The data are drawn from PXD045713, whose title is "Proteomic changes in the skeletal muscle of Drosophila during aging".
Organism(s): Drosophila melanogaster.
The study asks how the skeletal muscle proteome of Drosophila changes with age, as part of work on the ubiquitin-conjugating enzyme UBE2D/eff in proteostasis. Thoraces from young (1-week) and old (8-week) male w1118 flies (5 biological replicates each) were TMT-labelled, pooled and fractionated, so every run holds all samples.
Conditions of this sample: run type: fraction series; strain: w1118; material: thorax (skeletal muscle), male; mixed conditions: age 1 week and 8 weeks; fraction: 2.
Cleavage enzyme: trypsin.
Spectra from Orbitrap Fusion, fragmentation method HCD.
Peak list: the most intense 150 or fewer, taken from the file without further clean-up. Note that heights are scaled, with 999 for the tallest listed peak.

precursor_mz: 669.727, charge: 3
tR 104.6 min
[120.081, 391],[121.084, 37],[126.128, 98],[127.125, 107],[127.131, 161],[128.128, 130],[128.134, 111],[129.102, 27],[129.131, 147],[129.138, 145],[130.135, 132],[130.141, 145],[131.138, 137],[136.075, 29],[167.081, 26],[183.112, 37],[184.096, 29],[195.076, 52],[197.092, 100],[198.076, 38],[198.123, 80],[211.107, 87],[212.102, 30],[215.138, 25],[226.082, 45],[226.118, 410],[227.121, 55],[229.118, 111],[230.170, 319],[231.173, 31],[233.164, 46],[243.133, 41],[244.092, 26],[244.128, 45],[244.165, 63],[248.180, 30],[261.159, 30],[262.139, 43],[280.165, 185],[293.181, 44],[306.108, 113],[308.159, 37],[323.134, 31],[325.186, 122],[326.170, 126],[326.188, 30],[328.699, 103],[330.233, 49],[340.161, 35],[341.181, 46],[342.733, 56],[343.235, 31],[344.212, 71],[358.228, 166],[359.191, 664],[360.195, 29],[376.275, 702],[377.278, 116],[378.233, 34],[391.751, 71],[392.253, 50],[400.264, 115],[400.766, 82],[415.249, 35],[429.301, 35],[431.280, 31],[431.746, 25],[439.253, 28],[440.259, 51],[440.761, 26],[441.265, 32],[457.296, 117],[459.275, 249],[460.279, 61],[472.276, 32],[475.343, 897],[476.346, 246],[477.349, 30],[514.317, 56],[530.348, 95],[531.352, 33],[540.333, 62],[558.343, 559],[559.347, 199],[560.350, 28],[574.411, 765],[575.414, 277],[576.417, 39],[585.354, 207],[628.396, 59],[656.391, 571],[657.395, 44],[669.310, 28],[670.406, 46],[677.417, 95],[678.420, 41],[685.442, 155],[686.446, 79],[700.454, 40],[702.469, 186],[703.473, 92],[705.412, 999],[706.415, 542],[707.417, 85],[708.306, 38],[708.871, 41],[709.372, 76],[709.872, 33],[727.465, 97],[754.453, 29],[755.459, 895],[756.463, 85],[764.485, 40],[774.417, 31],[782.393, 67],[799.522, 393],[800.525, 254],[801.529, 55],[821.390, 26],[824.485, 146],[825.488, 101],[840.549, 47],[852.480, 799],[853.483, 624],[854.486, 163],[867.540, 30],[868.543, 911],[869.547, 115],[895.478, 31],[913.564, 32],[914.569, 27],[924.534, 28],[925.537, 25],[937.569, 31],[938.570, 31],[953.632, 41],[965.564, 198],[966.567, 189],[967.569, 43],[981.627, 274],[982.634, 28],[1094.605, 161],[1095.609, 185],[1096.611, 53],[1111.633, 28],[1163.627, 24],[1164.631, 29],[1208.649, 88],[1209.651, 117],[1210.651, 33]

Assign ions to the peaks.
705.412 b4, 475.343 y2, 852.480 b5, 574.411 y3, 376.275 y1, 853.483 b5 isotope, 558.343 b3, 706.415 b4 isotope, 226.118 int PQ, 799.522 y5, 120.081 imm. F, 230.170 whole tag, 575.414 y3 isotope, 800.525 y5 isotope, 459.275 b2, 476.346 y2 isotope, 559.347 b3 isotope, 965.564 b6, 966.567 b6 isotope, 702.469 y4, 1095.609 b7 isotope, 358.228 b1, 854.486 b5 2nd isotope, 127.131 reporter, 1094.605 b7, 685.442 y4-NH3, 129.131 reporter, 824.485 a5, 129.138 reporter, 130.141 reporter, 131.138 reporter, 130.135 reporter, 128.128 reporter, 325.186 int PQV, 1209.651 b8 isotope, 377.278 y1 isotope, 400.264 y5++, 128.134 reporter, 127.125 reporter, 825.488 a5 isotope, 126.128 reporter, 530.348 a3, 677.417 a4, 703.473 y4 isotope, 1208.649 b8, 707.417 b4 2nd isotope, 400.766 y5++ isotope, 198.123 int PQ-CO, 686.446 y4-NH3 isotope, 391.751 y5-NH3++, 540.333 b3-H2O, 460.279 b2 isotope, 227.121 int PQ isotope, 801.529 y5 2nd isotope, 1096.611 b7 2nd isotope, 392.253 y5-NH3++ isotope, 330.233 a1, 233.164 int FI-CO, 226.082 int EN-H2O, 967.569 b6 2nd isotope, 243.133 int IE, 678.420 a4 isotope, 576.417 y3 2nd isotope, 121.084 imm. F isotope, 340.161 int NPQ, 1210.651 b8 2nd isotope, 531.352 a3 isotope, 913.564 y6, 938.570 a6 isotope, 431.280 a2, 231.173 whole tag isotope, 937.569 a6, 261.159 int FI, 477.349 y2 2nd isotope, 326.188 int PQV isotope, 212.102 int NP, 560.350 b3 2nd isotope, 914.569 y6 isotope, 244.092 int EN, 215.138 int IE-CO

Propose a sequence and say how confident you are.
[TMT6plex]-QTVFFIENPQVVK[TMT6plex]
Reliability: 0.99
Could also be: none found

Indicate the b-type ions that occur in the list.
b1, b2, b3, b4, b5, b6, b7 and b8.

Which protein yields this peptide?
type I protein arginine methyltransferase (Art3, Q9VFB3), residues 467 to 479.

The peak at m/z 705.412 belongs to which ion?
mz=705.412; ion=b4; description=the first 4 residues (QTVF), charge 1+

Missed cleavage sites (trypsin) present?
None were missed.